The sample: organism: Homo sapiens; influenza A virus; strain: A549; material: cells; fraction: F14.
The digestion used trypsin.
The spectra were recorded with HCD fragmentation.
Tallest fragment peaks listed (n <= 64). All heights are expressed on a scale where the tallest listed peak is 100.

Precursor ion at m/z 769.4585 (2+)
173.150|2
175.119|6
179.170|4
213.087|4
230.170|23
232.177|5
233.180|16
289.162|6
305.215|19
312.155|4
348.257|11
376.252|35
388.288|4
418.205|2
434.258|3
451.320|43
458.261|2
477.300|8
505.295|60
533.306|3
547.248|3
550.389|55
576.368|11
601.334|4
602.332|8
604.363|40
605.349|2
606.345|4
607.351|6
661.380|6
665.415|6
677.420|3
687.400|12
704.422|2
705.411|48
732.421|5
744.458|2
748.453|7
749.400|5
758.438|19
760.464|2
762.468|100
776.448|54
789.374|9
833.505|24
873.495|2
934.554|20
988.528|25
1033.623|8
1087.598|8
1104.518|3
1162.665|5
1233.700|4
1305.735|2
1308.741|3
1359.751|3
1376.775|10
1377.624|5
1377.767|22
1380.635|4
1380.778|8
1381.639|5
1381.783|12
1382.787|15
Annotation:
451.32: y1+
550.39: y2+
665.42: y3+
762.47: y4+
833.51: y5+
934.55: y6+
1033.62: y7+
1162.67: y8+
376.25: b1+
505.30: b2+
604.36: b3+
705.41: b4+
776.45: b5+
873.50: b6+
988.53: b7+
1087.60: b8+
744.46: y4-H2O+
687.40: b4-H2O+
758.44: b5-H2O+
348.26: a1+
477.30: a2+
576.37: a3+
677.42: a4+
748.45: a5+
213.09: internal PD
312.16: internal PDV
305.22: whole tag
Best candidate: [TMTpro]-AEVTAPDVK[TMTpro] (confidence 0.99)
PTMs: a TMTpro tag on the N-terminus and a TMTpro tag on K9
Formula: C56[13C]14H118N12[15N]4O21
Error: +1.0 ppm
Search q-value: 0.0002
Protein match: Protein AHNAK2 (AHNAK2, Q8IVF2)
Observed mass: 1536.902 Da
Stretches of unproven order: none